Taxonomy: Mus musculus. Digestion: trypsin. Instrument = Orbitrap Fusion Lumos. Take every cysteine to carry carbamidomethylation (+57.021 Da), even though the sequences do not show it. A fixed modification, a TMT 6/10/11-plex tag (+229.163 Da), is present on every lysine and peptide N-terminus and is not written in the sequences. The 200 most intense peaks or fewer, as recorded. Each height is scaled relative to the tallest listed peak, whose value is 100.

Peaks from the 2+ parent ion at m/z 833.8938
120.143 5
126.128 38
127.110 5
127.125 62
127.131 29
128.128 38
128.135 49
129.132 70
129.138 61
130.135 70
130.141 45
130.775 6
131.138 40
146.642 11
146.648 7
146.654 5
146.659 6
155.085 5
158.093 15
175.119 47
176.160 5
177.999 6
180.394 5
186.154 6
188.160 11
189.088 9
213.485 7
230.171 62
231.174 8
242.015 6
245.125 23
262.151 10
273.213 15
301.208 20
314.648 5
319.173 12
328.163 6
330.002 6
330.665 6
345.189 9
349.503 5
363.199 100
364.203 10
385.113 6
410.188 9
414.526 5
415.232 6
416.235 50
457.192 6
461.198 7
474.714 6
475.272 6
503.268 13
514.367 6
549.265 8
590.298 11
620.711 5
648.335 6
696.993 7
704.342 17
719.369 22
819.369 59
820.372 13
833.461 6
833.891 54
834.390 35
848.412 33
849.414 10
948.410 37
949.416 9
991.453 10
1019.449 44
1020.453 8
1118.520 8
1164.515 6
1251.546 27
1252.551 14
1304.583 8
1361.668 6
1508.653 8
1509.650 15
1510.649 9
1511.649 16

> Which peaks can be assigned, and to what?
175.119 (y1+ +R), 262.151 (y2+ +S), 363.199 (y3+ +T), 549.265 (y5+ +AD), 648.335 (y6+ +V), 719.369 (y7+ +A), 848.412 (y8+ +E), 1164.515 (y11+ +SND), 1251.546 (y12+ +S), 301.208 (b1+ +A), 416.235 (b2+ +D), 503.268 (b3+ +S), 590.298 (b4+ +S), 704.342 (b5+ +N), 819.369 (b6+ +D), 948.410 (b7+ +E), 1019.449 (b8+ +A), 1118.520 (b9+ +V), 1304.583 (b11+ +AD), 158.093 (y1-NH3+), 245.125 (y2-NH3+), 345.189 (y3-H2O+), 461.198 (y4-NH3+), 273.213 (a1+), 475.272 (a3+), 991.453 (a8+), 833.891 (prec++), 189.088 (internal-TS), 230.171 (whole tag), 126.128 (tag reporter), 127.125 (tag reporter), 127.131 (tag reporter), 128.128 (tag reporter), 128.135 (tag reporter), 129.132 (tag reporter), 129.138 (tag reporter), 130.135 (tag reporter), 130.141 (tag reporter), 131.138 (tag reporter), 231.174 (whole tag M+1), 364.203 (y3+ M+1), 820.372 (b6+ M+1), 834.390 (prec++ M+1), 849.414 (y8+ M+1), 949.416 (b7+ M+1), 1020.453 (b8+ M+1), 1252.551 (y12+ M+1)

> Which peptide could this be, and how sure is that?
  ADSSNDEAVADTSR (confidence 0.99)

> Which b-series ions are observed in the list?
b1, b2, b3, b4, b5, b6, b7, b8, b9 and b11.

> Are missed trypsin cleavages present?
Missed cleavages: none.

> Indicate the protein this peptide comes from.
Laminin subunit alpha-4 (Lama4, P97927), residues 676 to 689.